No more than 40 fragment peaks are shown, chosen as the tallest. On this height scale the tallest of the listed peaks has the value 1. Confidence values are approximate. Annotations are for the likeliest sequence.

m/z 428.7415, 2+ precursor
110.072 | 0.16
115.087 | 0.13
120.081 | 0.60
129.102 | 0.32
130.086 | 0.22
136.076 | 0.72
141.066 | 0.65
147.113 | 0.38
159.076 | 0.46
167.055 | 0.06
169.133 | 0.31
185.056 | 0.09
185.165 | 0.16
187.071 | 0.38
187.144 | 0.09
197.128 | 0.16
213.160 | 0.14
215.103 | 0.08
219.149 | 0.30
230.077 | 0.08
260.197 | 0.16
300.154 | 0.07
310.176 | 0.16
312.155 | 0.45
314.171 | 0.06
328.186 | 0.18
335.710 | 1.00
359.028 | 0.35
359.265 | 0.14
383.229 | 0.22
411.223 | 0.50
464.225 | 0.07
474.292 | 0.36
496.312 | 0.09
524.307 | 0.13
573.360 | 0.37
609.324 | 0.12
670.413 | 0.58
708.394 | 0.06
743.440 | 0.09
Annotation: 147.113 = y1 +K | 260.197 = y2 +L | 359.265 = y3 +V | 474.292 = y4 +D | 573.360 = y5 +V | 670.413 = y6 +P | 335.710 = y6^2 | 187.071 = b2 +AD | 129.102 = y1-H2O | 130.086 = y1-NH3 | 159.076 = a2 | 312.155 = internal DPV | 314.171 = internal VDV | 328.186 = internal DVL | 411.223 = internal PVDV | 524.307 = internal PVDVL
Top hit: ADPVDVLK
Certainty: almost certain, 99%
Next best: none
Mods: none
Molecular formula: C38H65N9O13
Precursor error: -2.0 ppm
Explained intensity: 53%
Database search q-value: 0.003
Species: Homo sapiens

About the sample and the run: Digestion: trypsin. The mass spectrometer used for acquisition was Q Exactive HF-X.